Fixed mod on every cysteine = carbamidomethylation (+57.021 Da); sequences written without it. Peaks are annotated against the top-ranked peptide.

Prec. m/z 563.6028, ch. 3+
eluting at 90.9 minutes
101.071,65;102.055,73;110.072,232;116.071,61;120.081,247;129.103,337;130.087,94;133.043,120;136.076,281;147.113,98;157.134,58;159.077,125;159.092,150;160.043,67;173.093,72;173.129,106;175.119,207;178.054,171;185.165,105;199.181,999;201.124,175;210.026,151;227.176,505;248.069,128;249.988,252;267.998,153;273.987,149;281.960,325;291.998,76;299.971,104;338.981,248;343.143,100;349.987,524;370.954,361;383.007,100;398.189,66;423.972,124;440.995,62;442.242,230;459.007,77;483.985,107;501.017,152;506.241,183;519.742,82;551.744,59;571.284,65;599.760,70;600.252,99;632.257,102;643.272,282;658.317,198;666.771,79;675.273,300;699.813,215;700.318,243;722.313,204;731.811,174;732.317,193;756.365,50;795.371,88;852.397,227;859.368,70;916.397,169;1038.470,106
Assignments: imm. E = 102.055 | imm. H = 110.072 | imm. C(cam) = 133.043 | imm. W = 159.092 | y1 = 175.119 | a2 = 199.181 | b2 = 227.176 | y4-CH4SO = 442.242 | y4 = 506.241 | y9-CH4SO++ = 519.742 | y9++ = 551.744 | y5-CH4SO = 571.284 | y11-CH4SO++ = 643.272 | y6-CH4SO = 658.317 | y11++ = 675.273 | y12-CH4SO++ = 699.813 | y12-CH4SO++ 13C = 700.318 | y6 = 722.313 | y12++ = 731.811 | y12++ 13C = 732.317 | y7-CH4SO = 795.371 | y8-CH4SO = 852.397 | y7 = 859.368 | y8 = 916.397 | y9-CH4SO = 1038.470
Putative peptide: LLISCWGHSEPSM(ox)R
P(correct): 99%
Mods: oxidation on M13
Formula: C72H113N21O22S2
Monoisotopic mass: 1687.7810 Da
Precursor mass error: +3.3 ppm
Share of listed intensity explained: 48%
Cleavages seen: 8 of 13
Protein: 5'-3' exonuclease PLD3 (PLD3, Q8IV08)
Species: Homo sapiens
Measured neutral mass: 1687.787 Da
Order not fixed by the main ion series: S4-C5, S9-E10, P11-M13

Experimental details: The study's record names Homo sapiens and Mus musculus. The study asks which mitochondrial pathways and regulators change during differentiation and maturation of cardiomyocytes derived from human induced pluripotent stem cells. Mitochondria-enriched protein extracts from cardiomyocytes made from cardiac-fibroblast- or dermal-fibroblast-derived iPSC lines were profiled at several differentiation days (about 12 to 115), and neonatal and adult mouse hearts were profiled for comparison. The sample: material: iPSC-derived cardiomyocytes; time: day 39 of differentiation; extract: mitochondria-enriched protein extract. Protease: trypsin. Mass spectrometer: Q Exactive.